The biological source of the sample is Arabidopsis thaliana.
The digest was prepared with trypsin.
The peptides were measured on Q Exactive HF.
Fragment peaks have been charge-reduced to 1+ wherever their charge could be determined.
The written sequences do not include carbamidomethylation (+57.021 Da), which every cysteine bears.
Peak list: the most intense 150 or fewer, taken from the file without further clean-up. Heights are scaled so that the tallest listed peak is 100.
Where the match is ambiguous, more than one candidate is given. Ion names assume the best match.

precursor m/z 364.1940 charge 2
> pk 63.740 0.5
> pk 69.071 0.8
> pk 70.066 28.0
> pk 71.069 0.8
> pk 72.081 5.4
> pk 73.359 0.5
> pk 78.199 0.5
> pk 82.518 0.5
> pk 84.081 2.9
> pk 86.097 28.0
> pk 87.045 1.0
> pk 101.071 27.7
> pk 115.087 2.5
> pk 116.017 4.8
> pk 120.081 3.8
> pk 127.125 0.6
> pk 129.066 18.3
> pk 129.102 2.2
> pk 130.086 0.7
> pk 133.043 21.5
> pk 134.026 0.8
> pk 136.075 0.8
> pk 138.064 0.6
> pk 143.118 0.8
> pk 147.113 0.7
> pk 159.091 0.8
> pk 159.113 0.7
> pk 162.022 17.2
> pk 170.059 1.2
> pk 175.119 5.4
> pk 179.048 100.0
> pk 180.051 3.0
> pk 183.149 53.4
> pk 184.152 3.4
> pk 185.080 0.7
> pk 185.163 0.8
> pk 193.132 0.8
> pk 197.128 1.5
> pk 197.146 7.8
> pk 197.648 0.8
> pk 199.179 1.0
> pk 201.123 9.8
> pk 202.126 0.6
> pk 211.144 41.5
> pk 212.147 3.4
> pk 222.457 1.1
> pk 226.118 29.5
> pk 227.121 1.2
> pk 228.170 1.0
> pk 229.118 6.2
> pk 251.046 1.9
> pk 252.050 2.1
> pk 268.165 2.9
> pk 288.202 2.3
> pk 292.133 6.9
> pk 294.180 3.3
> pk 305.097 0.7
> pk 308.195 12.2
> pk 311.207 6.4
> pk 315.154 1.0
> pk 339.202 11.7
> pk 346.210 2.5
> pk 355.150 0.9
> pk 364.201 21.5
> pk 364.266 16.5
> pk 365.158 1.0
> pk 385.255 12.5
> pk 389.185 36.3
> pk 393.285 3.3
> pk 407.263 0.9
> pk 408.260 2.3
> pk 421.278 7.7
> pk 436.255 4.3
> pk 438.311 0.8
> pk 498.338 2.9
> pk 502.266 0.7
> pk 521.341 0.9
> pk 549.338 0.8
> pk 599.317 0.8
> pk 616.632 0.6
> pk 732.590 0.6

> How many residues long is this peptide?
7 amino acid residues.

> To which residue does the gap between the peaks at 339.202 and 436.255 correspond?
For a gap of 97.053, the match is proline (P), with residue mass 97.053.

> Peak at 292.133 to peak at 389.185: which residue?
The match is proline (P): gap 97.052, residue mass 97.053.

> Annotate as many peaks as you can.
| m/z | ion |
|---|---|
| 70.07 | immonium P |
| 71.07 | immonium P 13C |
| 86.10 | immonium L/I |
| 101.07 | a2 |
| 129.07 | b2 |
| 133.04 | immonium C(cam) |
| 179.05 | y1 |
| 180.05 | y1 13C |
| 183.15 | PI-CO internal |
| 184.15 | PI-CO internal 13C |
| 211.14 | PI internal |
| 212.15 | PI internal 13C |
| 226.12 | b3 |
| 227.12 | b3 13C |
| 292.13 | y2 |
| 308.20 | PIP internal |
| 311.21 | a4 |
| 339.20 | b4 |
| 389.19 | y3 |
| 408.26 | a5 |
| 421.28 | PIPI internal |
| 436.26 | b5 |
| 502.27 | y4 |
| 521.34 | a6 |
| 549.34 | b6 |
| 599.32 | y5 |

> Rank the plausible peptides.
GAPIPIC [0.95]

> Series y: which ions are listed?
y1, y2, y3, y4 and y5.

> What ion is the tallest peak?
Peak at m/z 179.048, assigned y1: the last residue (C), charge 1+.

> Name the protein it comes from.
Phenylalanine ammonia-lyase 2 (PAL2, P45724), residues 711 to 717; the same sequence is also encoded elsewhere (other genes: 4).